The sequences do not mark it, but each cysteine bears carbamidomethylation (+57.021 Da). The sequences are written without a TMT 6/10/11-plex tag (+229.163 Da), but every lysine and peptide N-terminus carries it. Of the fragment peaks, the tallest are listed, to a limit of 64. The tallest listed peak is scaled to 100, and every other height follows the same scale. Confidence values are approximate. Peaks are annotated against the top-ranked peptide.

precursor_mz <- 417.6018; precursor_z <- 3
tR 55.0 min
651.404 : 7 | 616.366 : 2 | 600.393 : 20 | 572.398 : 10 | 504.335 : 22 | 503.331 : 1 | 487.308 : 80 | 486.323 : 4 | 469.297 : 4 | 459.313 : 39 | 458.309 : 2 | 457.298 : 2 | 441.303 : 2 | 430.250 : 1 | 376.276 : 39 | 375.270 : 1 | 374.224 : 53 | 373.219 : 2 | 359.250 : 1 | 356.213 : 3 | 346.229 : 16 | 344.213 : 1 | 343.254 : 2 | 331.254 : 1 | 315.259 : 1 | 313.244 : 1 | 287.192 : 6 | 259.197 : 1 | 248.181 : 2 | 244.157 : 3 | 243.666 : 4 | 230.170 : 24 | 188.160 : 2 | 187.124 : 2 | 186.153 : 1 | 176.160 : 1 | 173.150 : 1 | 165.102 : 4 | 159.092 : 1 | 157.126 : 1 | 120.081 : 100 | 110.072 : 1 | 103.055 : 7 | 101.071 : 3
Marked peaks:
m/z 101.071: Q immonium
m/z 120.081: F immonium
m/z 230.170: tag ion
m/z 244.157: y2-NH3^2+
m/z 259.197: a1
m/z 287.192: b1
m/z 346.229: a2
m/z 356.213: b2-H2O
m/z 359.250: y1-NH3
m/z 374.224: b2
m/z 376.276: y1
m/z 459.313: a3
m/z 469.297: b3-H2O
m/z 486.323: y2-H2O
m/z 487.308: b3
m/z 504.335: y2
m/z 572.398: a4
m/z 600.393: b4
m/z 651.404: y3
Sequence: GSLLFQK [99%]
Modified residues: only the fixed ones | Precursor mass error: +2.8 ppm | Share of listed intensity explained: 90% | Protein: Myozenin-3 (Myoz3, Q8R4E4) | Protein positions: 48-54 | Species: Mus musculus | Order not fixed by the main ion series: none

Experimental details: Source organism: Mus musculus. Experimental condition: material: skeletal muscle. The protein sample was treated with trypsin for digestion. These spectra were measured on Q Exactive HF.